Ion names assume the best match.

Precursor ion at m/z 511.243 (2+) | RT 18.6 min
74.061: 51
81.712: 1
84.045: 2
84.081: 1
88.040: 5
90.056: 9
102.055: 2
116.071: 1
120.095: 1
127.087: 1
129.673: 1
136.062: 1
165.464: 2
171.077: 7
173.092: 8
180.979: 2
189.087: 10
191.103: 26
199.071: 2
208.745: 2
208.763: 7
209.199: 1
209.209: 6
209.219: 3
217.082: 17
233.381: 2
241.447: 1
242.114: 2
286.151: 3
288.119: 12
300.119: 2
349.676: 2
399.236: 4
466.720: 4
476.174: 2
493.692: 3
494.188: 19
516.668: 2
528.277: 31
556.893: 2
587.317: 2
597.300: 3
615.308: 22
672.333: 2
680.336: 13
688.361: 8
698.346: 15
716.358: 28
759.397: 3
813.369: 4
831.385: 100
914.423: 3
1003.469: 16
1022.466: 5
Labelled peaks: {"831.385": "b7", "74.061": "imm. T", "528.277": "b4", "716.358": "b6", "191.103": "y2", "615.308": "b5", "217.082": "int(ES)", "698.346": "b6-H2O", "288.119": "y3-H2O", "189.087": "int(ST)", "90.056": "y1", "688.361": "a6", "173.092": "y2-H2O", "171.077": "int(ST-H2O)", "88.040": "imm. D", "813.369": "b7-H2O", "466.720": "b8^2+", "399.236": "b3", "597.300": "b5-H2O", "914.423": "b8-H2O", "286.151": "b2", "587.317": "a5", "102.055": "imm. E", "349.676": "b6-H2O^2+", "199.071": "int(ES-H2O)", "84.045": "imm. E-H2O"}
Rank 1: REIESTDTA
ID confidence: firm
Molecular formula: C40H68N12O19
Monoisotopic mass: 1020.4724 Da
Share of listed intensity explained: 78%
Protein: Exocyst complex component 6B (EXOC6B, Q9Y2D4)
Taxon: Homo sapiens

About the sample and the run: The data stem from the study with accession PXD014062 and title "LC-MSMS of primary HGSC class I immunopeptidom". Taxonomy: Homo sapiens. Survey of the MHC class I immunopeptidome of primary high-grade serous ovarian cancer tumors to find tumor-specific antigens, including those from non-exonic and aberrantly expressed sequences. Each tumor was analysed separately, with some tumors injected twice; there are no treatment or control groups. Recorded for this sample: material: ovarian tumor tissue; clinical group: high-grade serous ovarian carcinoma; extract: MHC class I immunoprecipitated peptides (W6/32). Protease digestion: not performed. Instrument for these spectra: Q Exactive HF.